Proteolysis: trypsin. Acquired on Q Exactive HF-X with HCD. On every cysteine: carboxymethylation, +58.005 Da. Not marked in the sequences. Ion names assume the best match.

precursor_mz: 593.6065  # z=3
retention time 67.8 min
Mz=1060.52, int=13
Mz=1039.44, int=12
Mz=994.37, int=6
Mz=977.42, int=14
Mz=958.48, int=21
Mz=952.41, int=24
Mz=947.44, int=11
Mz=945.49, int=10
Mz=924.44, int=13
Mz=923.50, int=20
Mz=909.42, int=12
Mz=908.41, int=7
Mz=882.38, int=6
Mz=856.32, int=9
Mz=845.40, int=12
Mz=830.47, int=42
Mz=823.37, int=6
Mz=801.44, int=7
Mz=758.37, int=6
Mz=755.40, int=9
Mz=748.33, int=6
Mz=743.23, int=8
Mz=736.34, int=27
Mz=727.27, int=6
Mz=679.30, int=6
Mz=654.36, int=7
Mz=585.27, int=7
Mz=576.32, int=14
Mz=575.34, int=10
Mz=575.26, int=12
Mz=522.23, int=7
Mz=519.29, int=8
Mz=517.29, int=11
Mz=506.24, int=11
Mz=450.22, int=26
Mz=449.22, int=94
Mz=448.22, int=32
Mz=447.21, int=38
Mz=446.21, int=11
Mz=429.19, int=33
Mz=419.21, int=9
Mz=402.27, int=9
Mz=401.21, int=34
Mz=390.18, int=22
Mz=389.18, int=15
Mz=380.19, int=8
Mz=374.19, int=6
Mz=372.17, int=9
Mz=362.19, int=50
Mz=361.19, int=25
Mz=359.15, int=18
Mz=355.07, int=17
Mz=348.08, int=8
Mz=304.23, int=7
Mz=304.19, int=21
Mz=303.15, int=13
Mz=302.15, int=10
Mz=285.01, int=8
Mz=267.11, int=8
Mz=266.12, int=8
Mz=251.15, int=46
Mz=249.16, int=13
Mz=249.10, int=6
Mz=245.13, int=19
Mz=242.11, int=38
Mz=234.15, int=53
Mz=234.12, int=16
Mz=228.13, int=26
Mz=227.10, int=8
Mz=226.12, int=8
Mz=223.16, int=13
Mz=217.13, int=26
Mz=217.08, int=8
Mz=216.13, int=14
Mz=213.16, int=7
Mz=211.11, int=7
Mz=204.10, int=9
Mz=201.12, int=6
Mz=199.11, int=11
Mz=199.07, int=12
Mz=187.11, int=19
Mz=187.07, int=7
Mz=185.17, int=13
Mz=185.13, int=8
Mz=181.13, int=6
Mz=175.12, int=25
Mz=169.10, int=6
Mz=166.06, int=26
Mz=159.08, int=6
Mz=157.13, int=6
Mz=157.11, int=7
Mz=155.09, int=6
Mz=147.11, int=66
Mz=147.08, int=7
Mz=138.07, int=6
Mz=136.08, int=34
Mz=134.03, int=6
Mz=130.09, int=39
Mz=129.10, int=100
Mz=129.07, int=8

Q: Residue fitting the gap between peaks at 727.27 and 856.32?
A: The spacing of 129.05 matches glutamate (E), whose residue mass is 129.04.

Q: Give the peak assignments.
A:
- y(1), 147.11
- y(4), 402.27
- y(5), 517.29
- y(6), 654.36
- y(7), 755.40
- y(9), 923.50
- b(2), 251.15
- b(3), 380.19
- b(6), 727.27
- b(7), 856.32
- y(1)-18, 129.10
- y(1)-17, 130.09
- y(2)-17, 201.12
- b(3)-18, 362.19
- b(4)-18, 419.21
- a(2), 223.16

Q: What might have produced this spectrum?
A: IHEGCEEPATHN(+0.98)ALAK
ID confidence: 98%
Lower-ranked matches: n/a

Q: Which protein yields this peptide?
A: Clathrin heavy chain 1 (Cltc, Q68FD5, Mus musculus), residues 866 to 881 (shared; other genes: 2).